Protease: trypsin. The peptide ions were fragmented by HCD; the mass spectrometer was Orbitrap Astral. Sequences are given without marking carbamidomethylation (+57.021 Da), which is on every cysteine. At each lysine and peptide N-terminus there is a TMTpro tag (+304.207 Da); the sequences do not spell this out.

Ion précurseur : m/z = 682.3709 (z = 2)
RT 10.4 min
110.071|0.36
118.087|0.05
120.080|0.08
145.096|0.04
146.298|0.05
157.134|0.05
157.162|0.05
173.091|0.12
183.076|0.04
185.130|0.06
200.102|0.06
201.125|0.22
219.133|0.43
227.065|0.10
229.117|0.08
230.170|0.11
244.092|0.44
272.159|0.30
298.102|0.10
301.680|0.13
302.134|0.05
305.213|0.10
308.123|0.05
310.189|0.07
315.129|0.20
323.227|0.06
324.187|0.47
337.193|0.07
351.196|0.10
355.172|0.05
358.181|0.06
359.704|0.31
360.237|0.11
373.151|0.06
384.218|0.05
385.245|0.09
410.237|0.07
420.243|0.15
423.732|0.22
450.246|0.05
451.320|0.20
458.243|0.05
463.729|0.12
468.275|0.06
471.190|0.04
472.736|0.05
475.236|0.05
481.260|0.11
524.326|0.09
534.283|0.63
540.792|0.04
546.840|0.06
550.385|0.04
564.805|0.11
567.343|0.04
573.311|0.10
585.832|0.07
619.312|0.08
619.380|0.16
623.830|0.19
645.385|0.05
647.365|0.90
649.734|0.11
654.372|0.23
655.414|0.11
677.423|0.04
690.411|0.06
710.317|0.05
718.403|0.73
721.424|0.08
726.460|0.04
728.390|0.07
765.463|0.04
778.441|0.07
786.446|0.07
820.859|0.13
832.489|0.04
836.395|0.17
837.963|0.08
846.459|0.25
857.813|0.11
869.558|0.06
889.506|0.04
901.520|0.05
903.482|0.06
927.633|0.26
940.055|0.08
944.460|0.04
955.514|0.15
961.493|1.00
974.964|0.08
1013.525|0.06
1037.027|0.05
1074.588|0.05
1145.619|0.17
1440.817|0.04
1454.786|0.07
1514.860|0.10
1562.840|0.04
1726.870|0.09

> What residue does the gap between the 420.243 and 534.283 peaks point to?
Peak-to-peak difference 114.040; matches asparagine (N), residue mass 114.043.

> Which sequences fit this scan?
* DNLAQDLATV: 0.99

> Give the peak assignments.
| m/z | ion |
|---|---|
| 118.087 | y1 |
| 201.125 | y2-H2O |
| 219.133 | y2 |
| 272.159 | y3-H2O |
| 305.213 | whole tag |
| 315.129 | AQD internal |
| 385.245 | y4-H2O |
| 420.243 | b1 |
| 534.283 | b2 |
| 619.380 | a3 |
| 647.365 | b3 |
| 690.411 | a4 |
| 718.403 | b4 |
| 846.459 | b5 |
| 944.460 | b6-NH3 |
| 961.493 | b6 |
| 1074.588 | b7 |
| 1145.619 | b8 |